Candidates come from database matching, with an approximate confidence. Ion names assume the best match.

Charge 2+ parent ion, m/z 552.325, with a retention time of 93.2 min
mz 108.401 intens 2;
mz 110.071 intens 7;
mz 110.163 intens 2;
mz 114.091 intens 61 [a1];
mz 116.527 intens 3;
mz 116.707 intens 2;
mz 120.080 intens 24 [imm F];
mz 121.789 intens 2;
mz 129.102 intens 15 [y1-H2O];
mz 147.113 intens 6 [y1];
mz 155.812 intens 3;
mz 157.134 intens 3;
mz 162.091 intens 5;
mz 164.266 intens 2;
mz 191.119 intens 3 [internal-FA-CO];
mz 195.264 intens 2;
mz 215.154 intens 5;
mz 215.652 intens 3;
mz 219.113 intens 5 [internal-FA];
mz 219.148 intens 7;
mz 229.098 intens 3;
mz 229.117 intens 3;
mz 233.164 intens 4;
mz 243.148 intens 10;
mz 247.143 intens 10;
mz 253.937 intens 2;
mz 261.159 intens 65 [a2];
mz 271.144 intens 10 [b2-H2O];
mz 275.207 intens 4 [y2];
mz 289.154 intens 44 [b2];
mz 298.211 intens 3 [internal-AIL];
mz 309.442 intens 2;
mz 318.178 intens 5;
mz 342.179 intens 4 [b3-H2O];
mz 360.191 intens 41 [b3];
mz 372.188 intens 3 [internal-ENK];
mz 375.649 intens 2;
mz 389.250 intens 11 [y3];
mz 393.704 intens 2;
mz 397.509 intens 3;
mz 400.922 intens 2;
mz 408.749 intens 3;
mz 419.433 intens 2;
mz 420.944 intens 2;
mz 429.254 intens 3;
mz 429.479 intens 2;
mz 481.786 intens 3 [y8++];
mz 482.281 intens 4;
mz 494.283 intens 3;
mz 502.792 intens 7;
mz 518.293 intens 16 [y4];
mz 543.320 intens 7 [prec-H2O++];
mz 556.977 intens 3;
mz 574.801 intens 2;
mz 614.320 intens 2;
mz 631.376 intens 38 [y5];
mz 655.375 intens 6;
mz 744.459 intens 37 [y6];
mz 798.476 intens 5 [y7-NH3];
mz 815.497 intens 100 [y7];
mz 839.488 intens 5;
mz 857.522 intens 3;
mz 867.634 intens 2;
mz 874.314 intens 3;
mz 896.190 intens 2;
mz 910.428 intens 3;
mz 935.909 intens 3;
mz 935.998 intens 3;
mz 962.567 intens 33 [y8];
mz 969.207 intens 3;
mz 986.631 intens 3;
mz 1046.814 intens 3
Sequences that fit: {"(+42.01)-VFAILENKK": "confident, 99%"}
Modifications: acetylation on the N-terminus
Chemical formula: C52H86N12O14
Calculated mass: 1102.6386 Da
Organism: Homo sapiens
Neutral mass: 1102.635 Da
Residues the ladder does not order: none

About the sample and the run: Species: Homo sapiens. The sample was digested using trypsin. Fragmentation mode: HCD.